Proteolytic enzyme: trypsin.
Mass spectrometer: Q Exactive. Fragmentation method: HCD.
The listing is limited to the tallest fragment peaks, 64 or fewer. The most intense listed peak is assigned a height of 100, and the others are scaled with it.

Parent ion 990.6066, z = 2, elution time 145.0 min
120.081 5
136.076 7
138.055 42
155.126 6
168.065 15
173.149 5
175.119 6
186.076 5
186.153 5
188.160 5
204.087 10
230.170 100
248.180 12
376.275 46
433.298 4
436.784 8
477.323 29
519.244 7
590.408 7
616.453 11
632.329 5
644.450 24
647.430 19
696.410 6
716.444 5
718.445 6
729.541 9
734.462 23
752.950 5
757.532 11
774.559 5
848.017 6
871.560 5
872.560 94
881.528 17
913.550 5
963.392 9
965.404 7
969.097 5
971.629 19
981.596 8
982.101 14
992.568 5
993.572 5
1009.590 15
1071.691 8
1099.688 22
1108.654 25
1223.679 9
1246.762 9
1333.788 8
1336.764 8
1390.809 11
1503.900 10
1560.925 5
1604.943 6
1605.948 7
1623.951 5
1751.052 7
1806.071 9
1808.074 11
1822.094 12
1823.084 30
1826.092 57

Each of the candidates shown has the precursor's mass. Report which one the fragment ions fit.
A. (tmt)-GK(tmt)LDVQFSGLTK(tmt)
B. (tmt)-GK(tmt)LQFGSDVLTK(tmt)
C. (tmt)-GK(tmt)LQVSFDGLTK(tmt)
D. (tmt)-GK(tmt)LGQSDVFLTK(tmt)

Option A, (tmt)-GK(tmt)LDVQFSGLTK(tmt). b and y ions matched in the spectrum: 20 for A, 10 for B, 13 for C and 10 for D.

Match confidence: confident
Ions assigned: imm(F) (120.081); intact tag (230.170); y1 (376.275); y2 (477.323); y3 (590.408); a2 (616.453); b2 (644.450); y4 (647.430); y5-H2O (716.444); a3 (729.541); y5 (734.462); b3 (757.532); b4 (872.560); y6 (881.528); b5 (971.629); prec-H2O++ (981.596); prec-NH3++ (982.101); y7-NH3 (992.568); y7-NH3 M+1 (993.572); y7 (1009.590); a6 (1071.691); b6 (1099.688); y8 (1108.654); y9 (1223.679); b7 (1246.762); b8 (1333.788); y10 (1336.764); b9 (1390.809); b10 (1503.900); b11 (1604.943); b11 M+1 (1605.948)